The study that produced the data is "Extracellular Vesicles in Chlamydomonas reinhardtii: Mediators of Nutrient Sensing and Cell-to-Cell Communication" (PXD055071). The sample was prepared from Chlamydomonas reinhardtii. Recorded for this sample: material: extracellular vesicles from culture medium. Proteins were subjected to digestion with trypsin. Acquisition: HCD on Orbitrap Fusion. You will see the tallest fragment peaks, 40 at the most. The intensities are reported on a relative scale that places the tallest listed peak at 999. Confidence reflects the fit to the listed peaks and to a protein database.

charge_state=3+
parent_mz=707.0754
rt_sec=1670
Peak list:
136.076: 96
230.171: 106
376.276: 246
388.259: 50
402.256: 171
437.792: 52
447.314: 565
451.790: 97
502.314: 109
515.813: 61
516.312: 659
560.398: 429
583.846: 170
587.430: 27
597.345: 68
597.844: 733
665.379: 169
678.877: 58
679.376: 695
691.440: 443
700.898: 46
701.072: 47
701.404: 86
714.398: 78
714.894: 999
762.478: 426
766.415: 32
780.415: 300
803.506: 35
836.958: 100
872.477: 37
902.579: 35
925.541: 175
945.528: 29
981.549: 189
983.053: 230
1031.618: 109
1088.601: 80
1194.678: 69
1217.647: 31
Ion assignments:
376.28 → y1
447.31 → y2
560.40 → y3
691.44 → y4
762.48 → y5
925.54 → y6
1088.60 → y7
1217.65 → y8
587.43 → b1
803.51 → b3
402.26 → b3^2
902.58 → b4
451.79 → b4^2
1031.62 → b5
516.31 → b5^2
1194.68 → b6
597.84 → b6^2
679.38 → b7^2
714.89 → b8^2
780.42 → b9^2
836.96 → b10^2
872.48 → b11^2
701.07 → p-H2O^3
701.40 → p-NH3^3
136.08 → immonium Y
230.17 → cleaved tag
Best candidate: (tmt)-K(tmt)SEVEYYAMLAK(tmt)
Estimated confidence: 99%
PTMs: a TMT 6/10/11-plex tag on the N-terminus, a TMT 6/10/11-plex tag on K1 and a TMT 6/10/11-plex tag on K12; Formula: C89[13C]12H162N17[15N]3O26S; Cleavages seen: 10 of 11; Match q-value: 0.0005; Source protein: Ribosomal protein eL8/eL30/eS12/Gadd45 domain-containing protein (CHLRE_10g420750v5, A8ICT1); Protein positions: 58-69; Measured neutral mass: 2118.204 Da; Order not shown by the fragments: S2-E3